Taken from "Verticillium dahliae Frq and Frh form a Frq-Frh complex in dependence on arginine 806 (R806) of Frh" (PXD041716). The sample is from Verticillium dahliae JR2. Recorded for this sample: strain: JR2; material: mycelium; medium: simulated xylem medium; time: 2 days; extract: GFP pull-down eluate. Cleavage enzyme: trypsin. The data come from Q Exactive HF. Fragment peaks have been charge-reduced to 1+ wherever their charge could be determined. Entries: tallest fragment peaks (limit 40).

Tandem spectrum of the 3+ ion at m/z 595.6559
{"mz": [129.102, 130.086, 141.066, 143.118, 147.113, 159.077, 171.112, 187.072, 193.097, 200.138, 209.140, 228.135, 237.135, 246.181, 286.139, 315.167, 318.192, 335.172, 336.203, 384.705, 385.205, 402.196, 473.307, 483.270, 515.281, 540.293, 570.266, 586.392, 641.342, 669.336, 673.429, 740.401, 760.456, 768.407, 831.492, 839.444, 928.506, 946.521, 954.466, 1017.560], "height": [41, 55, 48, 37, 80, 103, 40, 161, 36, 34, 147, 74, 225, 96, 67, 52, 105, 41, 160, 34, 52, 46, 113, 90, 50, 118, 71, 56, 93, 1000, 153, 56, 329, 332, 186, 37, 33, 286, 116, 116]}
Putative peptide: HVVFGEVADASSLNIVK (confidence 0.99)
Mods: none
Molecular formula: C80H129N21O25
Error: -0.5 ppm
Matched intensity: 95%
Bonds covered: 14 of 16
From protein: Peptidyl-prolyl cis-trans isomerase (BJF96_g9547, A0A2J8BQY5)
Residues: 140-156
Protein's organism: Verticillium dahliae
Precursor neutral mass: 1783.946 Da
Order not fixed by the main ion series: H1-V2, N14-I15
Marked peaks:
  147.113 y1
  246.181 y2
  473.307 y4
  586.392 y5
  673.429 y6
  760.456 y7
  831.492 y8
  946.521 y9
  1017.560 y10
  237.135 b2
  336.203 b3
  483.270 b4
  540.293 b5
  669.336 b6
  335.172 b6++
  768.407 b7
  384.705 b7++
  839.444 b8
  954.466 b9
  129.102 y1-H2O
  130.086 y1-NH3
  928.506 y9-H2O
  318.192 b3-H2O
  209.140 a2
  641.342 a6
  141.066 internal AS-H2O
  143.118 internal VA-CO
  159.077 internal AS
  171.112 internal VA
  187.072 internal GE
  200.138 internal LN-CO
  228.135 internal LN
  286.139 internal GEV
  315.167 internal SLN
  402.196 internal SSLN